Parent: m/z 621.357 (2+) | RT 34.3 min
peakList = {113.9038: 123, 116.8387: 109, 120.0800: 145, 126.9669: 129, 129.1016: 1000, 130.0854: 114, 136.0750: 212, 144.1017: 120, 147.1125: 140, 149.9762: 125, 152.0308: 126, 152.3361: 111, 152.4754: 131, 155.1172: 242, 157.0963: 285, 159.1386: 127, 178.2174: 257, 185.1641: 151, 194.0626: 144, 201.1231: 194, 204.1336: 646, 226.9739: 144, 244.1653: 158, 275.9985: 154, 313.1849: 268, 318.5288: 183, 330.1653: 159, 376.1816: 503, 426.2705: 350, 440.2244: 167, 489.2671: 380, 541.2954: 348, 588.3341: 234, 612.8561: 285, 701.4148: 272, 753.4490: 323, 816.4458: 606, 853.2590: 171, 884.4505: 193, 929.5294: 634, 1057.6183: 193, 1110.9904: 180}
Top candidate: (+26.02)-ASKIDLVLGDGK (0.85) / something unlisted (0.15)
Calculated mass: 1240.7027 Da
Matched intensity: 60%
Backbone bonds with an ion: 9 of 11
Protein match: PASTA domain containing protein (Fjoh_2619, A5FGL5)
Measured neutral mass: 1240.699 Da
Fragment assignments: {"147.1125": "y1", "204.1336": "y2", "376.1816": "y4", "489.2671": "y5", "588.3341": "y6", "701.4148": "y7", "816.4458": "y8", "929.5294": "y9", "1057.6183": "y10", "313.1849": "b3", "426.2705": "b4", "541.2954": "b5", "753.4490": "b7", "129.1016": "y1-H2O", "130.0854": "y1-NH3", "157.0963": "a2"}

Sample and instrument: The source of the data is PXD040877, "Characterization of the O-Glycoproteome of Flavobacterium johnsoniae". The sample was taken from Flavobacterium johnsoniae UW101. Experimental condition: strain: UW101; extract: SDS-PAGE gel bands, trypsin digest. Proteolytic enzyme: trypsin. Instrument = Orbitrap Fusion Lumos.